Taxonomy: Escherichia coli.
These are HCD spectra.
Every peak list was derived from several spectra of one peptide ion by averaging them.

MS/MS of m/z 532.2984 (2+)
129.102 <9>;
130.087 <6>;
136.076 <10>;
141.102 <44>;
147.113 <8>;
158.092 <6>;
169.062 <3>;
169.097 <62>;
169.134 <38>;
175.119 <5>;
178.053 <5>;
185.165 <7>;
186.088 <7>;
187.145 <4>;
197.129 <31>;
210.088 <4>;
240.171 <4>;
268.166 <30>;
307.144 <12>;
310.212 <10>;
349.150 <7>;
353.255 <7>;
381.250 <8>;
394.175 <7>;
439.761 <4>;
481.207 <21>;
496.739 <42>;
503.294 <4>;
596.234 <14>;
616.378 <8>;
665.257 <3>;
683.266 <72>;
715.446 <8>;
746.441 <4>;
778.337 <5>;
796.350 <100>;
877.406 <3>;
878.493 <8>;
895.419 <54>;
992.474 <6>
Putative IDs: {"NAYVIKAER": 0.90}
Molecular formula: C47H78N14O14
Monoisotopic mass: 1062.5822 Da
From protein: Glutamine--tRNA ligase (glnS, P00962)
Residues: 414-422
Protein's organism: Escherichia coli
Peaks accounted for: imm. Y (136.08), y5 (616.38), y6 (715.45), b3 (349.15), b2 (186.09), a2 (158.09), y1 (175.12), y7^2 (439.76), y4 (503.29), b2-NH3 (169.06)